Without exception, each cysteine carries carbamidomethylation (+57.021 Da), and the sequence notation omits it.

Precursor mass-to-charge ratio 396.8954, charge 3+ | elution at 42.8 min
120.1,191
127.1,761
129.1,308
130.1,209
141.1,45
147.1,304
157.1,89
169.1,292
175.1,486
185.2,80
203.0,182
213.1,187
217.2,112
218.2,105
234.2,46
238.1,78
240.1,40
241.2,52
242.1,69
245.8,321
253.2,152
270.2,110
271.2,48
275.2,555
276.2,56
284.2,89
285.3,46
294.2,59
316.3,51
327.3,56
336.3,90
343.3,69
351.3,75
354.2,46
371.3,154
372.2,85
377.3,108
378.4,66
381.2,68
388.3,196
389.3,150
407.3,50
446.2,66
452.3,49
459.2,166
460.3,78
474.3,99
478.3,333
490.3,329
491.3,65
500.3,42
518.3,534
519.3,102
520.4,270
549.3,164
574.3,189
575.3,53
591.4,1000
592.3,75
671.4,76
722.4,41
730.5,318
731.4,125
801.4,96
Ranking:
* IRTFPDAIGAK (secure)
Molecular formula: C54H89N15O15
Precursor error: -1.6 ppm
Share of listed intensity explained: 41%
Cleavages seen: 9 of 10
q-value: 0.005
Fragment assignments: 147.1 y1, 218.2 y2, 275.2 y3, 388.3 y4, 459.2 y5, 574.3 y6, 671.4 y7, 336.3 y7++, 270.2 b2, 371.3 b3, 518.3 b4, 730.5 b6, 801.4 b7, 129.1 y1-H2O, 253.2 b2-NH3, 500.3 b4-H2O, 242.1 a2, 343.3 a3, 490.3 a4, 120.1 imm F, 519.3 b4 iso1, 575.3 y6 iso1, 731.4 b6 iso1

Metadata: Organisms in this study: Rhizobium sp. Leaf68 and Sphingomonas sp. Leaf257. Digestion enzyme: trypsin. The peptide ions were fragmented by HCD; the mass spectrometer was Orbitrap Fusion. The fragment scans are low resolution (about ±0.5 m/z).